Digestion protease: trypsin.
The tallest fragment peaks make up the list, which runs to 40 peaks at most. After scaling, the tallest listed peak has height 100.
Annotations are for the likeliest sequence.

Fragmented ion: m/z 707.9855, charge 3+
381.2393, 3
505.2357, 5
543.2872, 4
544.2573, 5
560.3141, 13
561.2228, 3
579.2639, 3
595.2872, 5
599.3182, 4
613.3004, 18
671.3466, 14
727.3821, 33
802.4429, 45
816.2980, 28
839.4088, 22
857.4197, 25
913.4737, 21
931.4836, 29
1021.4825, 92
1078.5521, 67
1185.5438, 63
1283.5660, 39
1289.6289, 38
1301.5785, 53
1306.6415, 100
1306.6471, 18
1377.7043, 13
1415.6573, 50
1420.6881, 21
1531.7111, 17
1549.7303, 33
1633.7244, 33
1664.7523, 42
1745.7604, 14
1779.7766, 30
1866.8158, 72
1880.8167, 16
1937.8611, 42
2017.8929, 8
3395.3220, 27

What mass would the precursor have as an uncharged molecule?
The value is 2120.935 Da, the product of (m/z − 1.00728) and 3.

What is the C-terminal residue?
K = lysine.

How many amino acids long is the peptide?
It contains 19 residues.

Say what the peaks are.
y_16 = 1866.8158, y_9 = 1078.5521, y_7 = 802.4429, y_14 = 1664.7523, y_17 = 1937.8611, y_11-NH3 = 1289.6289, y_13 = 1549.7303, y_15 = 1779.7766, y_8 = 931.4836, b_8 = 816.2980, y_8-H2O = 913.4737, y_12 = 1420.6881, y_11 = 1306.6471, y_13-H2O = 1531.7111, y_6-H2O = 671.3466, y_5 = 560.3141, y_18-NH3 = 2017.8929, y_5-NH3 = 543.2872

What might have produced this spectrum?
1. SPASDDENPMFELENGNKK (99%)